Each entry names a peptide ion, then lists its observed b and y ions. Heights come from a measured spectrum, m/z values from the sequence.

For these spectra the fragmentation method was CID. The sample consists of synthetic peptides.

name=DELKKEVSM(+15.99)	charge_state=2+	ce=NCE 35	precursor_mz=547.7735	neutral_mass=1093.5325
#m/z,INTENSITY,Annotation
929.494,24,b8
850.470,14,y7
842.462,30,b7
743.393,8,b6
737.386,33,y6
614.351,4,b5
609.291,36,y5
490.260,37,y8^2+
486.256,5,b4
481.196,64,y4
465.251,9,b8^2+
425.739,100,y7^2+
421.735,2,b7^2+
369.197,3,y6^2+
358.161,7,b3
352.154,4,y3
253.085,25,y2
245.077,28,b2
166.053,11,y1

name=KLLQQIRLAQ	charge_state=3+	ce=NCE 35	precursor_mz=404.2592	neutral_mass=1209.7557
#m/z,INTENSITY,Annotation
728.441,2,y6
611.388,10,b5
600.383,8,y5
541.838,7,y9^2+
532.851,100,b9^2+
497.332,13,b8^2+
487.299,19,y4
485.296,2,y8^2+
483.329,6,b4
440.790,12,b7^2+
428.754,1,y7^2+
364.724,3,y6^2+
362.739,2,b6^2+
355.270,3,b3
331.198,2,y3
306.197,8,b5^2+
300.695,1,y5^2+
242.186,5,b2
218.114,3,y2
147.076,7,y1

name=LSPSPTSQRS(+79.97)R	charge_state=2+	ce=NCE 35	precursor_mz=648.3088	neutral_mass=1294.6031
#m/z,INTENSITY,Annotation
1095.494,1,y9
998.442,2,y8
911.409,5,y7
713.309,2,y5
626.277,8,y4
591.767,6,y10^2+
583.309,2,b6
548.251,100,y9^2+
499.724,37,y8^2+
477.754,2,b9^2+
456.208,9,y7^2+
407.682,3,y6^2+
385.208,2,b4

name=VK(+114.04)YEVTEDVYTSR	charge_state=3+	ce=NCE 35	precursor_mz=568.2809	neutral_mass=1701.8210
#m/z,INTENSITY,Annotation
1177.573,1,b9
1078.505,10,b8
970.448,1,y8
963.478,3,b7
869.400,4,y7
834.436,6,b6
764.862,3,b12^2+
740.357,17,y6
733.388,14,b5
721.346,14,b11^2+
681.315,4,y11^2+
670.822,21,b10^2+
634.320,4,b4
625.330,9,y5
589.290,45,b9^2+
539.756,27,b8^2+
535.262,3,y9^2+
526.262,100,y4
505.277,2,b3
485.727,7,y8^2+
482.243,7,b7^2+
435.204,5,y7^2+
417.721,7,b6^2+
370.682,2,y6^2+
367.198,2,b5^2+
363.199,26,y3
342.214,4,b2
313.169,3,y5^2+
263.635,3,y4^2+
262.151,8,y2
175.119,1,y1

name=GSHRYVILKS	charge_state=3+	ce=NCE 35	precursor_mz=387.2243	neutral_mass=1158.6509
#m/z,INTENSITY,Annotation
926.521,22,b8
813.437,22,b7
700.353,13,b6
601.284,8,b5
559.381,14,y5
551.822,2,y9^2+
527.811,16,b9^2+
508.306,70,y8^2+
463.764,75,b8^2+
460.313,43,y4
439.777,24,y7^2+
438.221,10,b4
407.222,37,b7^2+
361.726,5,y6^2+
350.680,100,b6^2+
347.229,16,y3
301.146,30,b5^2+
282.120,6,b3
280.194,3,y5^2+
234.145,11,y2
230.660,5,y4^2+
219.614,8,b4^2+
145.061,6,b2

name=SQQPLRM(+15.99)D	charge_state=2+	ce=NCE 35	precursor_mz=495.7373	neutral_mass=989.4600
#m/z,INTENSITY,Annotation
775.377,62,y6
710.394,10,b6
647.318,100,y5
554.293,9,b5
452.221,7,y7^2+
437.181,24,y3
429.219,26,b7^2+
388.192,15,y6^2+
344.156,37,b3
324.163,1,y5^2+
281.080,13,y2
216.098,53,b2